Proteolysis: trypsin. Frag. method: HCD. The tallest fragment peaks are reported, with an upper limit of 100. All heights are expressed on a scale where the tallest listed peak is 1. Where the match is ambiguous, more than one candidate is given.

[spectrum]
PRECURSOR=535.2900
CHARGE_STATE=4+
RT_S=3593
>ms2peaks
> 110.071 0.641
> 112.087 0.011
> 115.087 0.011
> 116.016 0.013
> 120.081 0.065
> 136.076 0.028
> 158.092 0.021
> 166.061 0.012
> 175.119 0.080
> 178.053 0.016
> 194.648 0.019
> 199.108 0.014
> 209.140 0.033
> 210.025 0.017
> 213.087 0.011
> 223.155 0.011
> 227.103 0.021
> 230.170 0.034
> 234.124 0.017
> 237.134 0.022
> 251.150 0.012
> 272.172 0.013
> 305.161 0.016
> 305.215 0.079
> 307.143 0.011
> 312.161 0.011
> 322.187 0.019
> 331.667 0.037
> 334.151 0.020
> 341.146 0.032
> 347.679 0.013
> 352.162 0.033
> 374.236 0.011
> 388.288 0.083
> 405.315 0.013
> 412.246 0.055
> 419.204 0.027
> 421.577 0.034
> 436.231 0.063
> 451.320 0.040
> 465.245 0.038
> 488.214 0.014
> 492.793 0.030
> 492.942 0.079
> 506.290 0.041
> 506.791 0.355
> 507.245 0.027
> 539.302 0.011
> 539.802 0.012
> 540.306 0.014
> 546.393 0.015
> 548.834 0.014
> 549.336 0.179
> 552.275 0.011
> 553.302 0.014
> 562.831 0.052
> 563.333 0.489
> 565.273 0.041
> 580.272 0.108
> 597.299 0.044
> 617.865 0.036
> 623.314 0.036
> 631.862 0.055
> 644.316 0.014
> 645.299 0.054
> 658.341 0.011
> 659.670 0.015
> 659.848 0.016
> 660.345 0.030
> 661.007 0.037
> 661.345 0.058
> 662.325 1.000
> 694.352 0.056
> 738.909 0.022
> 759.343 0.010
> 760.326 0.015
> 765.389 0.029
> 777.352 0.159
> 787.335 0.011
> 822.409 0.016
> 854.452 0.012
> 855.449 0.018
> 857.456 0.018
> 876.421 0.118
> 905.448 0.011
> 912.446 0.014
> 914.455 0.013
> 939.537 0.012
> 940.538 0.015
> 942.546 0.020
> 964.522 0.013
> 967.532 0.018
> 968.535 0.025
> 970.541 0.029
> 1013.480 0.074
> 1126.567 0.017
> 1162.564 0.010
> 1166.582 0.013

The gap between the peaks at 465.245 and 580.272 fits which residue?
The peaks are 115.027 apart, matching aspartate (D) with residue mass 115.027.

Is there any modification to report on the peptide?
Yes. On the peptide: a TMTpro tag on the N-terminus, carbamidomethylation on C1 and a TMTpro tag on K3.

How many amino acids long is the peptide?
The peptide has 12 residues.

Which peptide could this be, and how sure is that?
  [+304.2071]-C[+57.0215]DK[+304.2071]LHVDPENFR, probability 99%

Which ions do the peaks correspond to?
175.119	y1
322.187	y2
436.231	y3
565.273	y4
662.325	y5
331.667	y5(2+)
777.352	y6
876.421	y7
1013.480	y8
507.245	y8(2+)
1126.567	y9
465.245	b1
580.272	b2
506.791	b3(2+)
563.333	b4(2+)
631.862	b5(2+)
421.577	b5(3+)
738.909	b7(2+)
492.942	b7(3+)
158.092	y1-NH3
305.161	y2-NH3
419.204	y3-NH3
644.316	y5-H2O
645.299	y5-NH3
759.343	y6-H2O
760.326	y6-NH3
552.275	a2
199.108	internal-PE-CO
209.140	internal-HV-CO
213.087	internal-DP
223.155	internal-LH-CO
227.103	internal-PE
237.134	internal-HV
251.150	internal-LH
341.146	internal-PEN
352.162	internal-HVD
488.214	internal-PENF
546.393	internal-K[+304.2071]L
110.071	immonium H
112.087	immonium R-NH3
120.081	immonium F
305.215	tag ion

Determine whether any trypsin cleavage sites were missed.
n = 1; after K3.

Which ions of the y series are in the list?
y1, y2, y3, y4, y5, y6, y7, y8 and y9.

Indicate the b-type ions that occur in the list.
b1, b2, b3, b4, b5 and b7.

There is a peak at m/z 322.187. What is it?
The peak at m/z 322.187 belongs to y2, i.e. the last 2 residues (FR), charge 1+.